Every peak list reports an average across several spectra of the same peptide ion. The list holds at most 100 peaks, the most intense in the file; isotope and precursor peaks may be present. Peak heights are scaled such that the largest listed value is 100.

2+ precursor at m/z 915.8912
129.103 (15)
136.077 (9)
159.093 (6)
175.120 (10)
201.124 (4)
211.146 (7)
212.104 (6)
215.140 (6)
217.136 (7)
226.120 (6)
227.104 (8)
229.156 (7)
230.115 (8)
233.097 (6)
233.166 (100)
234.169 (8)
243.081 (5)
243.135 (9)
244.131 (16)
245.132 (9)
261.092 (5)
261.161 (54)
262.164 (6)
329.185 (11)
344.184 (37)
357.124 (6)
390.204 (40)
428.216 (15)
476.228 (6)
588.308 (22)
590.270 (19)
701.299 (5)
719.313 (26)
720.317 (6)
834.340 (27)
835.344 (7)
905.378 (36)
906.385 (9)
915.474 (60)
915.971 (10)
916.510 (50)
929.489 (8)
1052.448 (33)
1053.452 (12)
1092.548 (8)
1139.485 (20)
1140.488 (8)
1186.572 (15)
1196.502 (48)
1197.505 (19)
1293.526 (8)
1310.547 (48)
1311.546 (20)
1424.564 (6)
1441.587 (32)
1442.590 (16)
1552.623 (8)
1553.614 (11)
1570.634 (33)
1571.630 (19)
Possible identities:
1. FIEMNGSFADENRDW, very strong, 99%
Calculated monoisotopic mass: 1829.7679 Da
Matched intensity: 67%
From protein: Antitoxin CcdA (ccdA, P62552)
Peak labels:
- 159.093: immonium W
- 215.140: int. IE-28
- 233.097: int. EM-28
- 233.166: a2
- 234.169: a2 isotope
- 243.081: int. EM-18
- 243.135: int. IE
- 261.092: int. EM
- 261.161: b2
- 262.164: b2 isotope
- 390.204: b3
- 476.228: y3
- 590.270: y4
- 701.299: y5-18
- 719.313: y5
- 720.317: y5 isotope
- 834.340: y6
- 835.344: y6 isotope
- 905.378: y7
- 906.385: y7 isotope
- 1052.448: y8
- 1053.452: y8 isotope
- 1139.485: y9
- 1140.488: y9 isotope
- 1196.502: y10
- 1197.505: y10 isotope
- 1293.526: y11-17
- 1310.547: y11
- 1311.546: y11 isotope
- 1424.564: y12-17
- 1441.587: y12
- 1442.590: y12 isotope
- 1552.623: y13-18
- 1553.614: y13-17
- 1570.634: y13
- 1571.630: y13 isotope

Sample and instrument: Sample origin: Escherichia coli. Fragmentation by HCD.